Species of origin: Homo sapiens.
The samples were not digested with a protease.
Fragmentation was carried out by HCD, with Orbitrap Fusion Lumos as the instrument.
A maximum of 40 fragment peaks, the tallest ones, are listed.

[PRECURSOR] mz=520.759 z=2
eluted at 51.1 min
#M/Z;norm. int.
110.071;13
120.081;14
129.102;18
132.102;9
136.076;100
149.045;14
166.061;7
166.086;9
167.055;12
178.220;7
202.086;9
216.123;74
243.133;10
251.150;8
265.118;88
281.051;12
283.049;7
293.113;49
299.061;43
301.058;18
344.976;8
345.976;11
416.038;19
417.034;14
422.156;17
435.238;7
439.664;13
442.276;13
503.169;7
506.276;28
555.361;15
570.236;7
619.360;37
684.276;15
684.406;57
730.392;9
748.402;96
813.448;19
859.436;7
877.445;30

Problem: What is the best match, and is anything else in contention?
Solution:
#1 YEELARM[+15.9949]L (prob. 99%)

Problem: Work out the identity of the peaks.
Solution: y1 132.102, y3 435.238, y4 506.276, y5 619.360, y6 748.402, y7 877.445, b2 293.113, b3 422.156, y4-CH4SO 442.276, y5-CH4SO 555.361, y6-CH4SO 684.406, y6-H2O 730.392, y7-CH4SO 813.448, y7-H2O 859.436, a2 265.118, EL internal 243.133, Imm-Y 136.076